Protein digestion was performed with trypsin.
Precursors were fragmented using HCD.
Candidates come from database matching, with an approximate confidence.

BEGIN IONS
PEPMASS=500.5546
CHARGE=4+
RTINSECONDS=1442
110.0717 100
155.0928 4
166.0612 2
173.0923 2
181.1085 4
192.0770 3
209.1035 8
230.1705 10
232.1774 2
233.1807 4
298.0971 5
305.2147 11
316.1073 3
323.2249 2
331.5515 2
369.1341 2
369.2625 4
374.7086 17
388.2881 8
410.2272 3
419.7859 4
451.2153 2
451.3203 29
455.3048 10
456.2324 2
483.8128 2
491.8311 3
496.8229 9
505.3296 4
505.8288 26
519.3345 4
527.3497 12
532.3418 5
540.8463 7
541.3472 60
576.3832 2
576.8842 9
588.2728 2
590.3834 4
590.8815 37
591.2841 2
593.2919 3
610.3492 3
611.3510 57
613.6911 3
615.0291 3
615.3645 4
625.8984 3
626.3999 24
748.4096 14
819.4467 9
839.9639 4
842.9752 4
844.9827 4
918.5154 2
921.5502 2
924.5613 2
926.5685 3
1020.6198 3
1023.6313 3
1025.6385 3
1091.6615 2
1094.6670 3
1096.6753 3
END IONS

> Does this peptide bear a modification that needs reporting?
The answer is yes: a TMTpro tag on the N-terminus, a TMTpro tag on K1, carbamidomethylation on C9 and a TMTpro tag on K10.

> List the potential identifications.
[+304.2071]-K[+304.2071]TATAVAHC[+57.0215]K[+304.2071], probability 99%

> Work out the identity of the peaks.
110.07 (imm H), 173.09 (int(TA)), 181.11 (int(AH-CO)), 209.10 (int(AH)), 298.10 (int(HC[+57.0215])), 305.21 (whole tag), 369.13 (int(AHC[+57.0215])), 369.26 (b1²⁺), 374.71 (y3²⁺), 410.23 (y4²⁺), 419.79 (b2²⁺), 451.32 (y1), 455.30 (b3²⁺), 496.82 (b4-H2O²⁺), 505.83 (b4²⁺), 532.34 (b5-H2O²⁺), 541.35 (b5²⁺), 590.88 (b6²⁺), 611.35 (y2), 626.40 (b7²⁺), 748.41 (y3), 819.45 (y4), 918.52 (y5)

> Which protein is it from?
Small ribosomal subunit protein uS9 (RPS16, P62249, Homo sapiens), residues 17 to 26.

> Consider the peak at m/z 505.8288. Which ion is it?
The peak at m/z 505.8288 is b4²⁺: the first 4 residues (KTAT), charge 2+.

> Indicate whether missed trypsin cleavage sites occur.
Yes: after K1 (1 in all).

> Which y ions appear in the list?
y1, y2, y3, y4 and y5.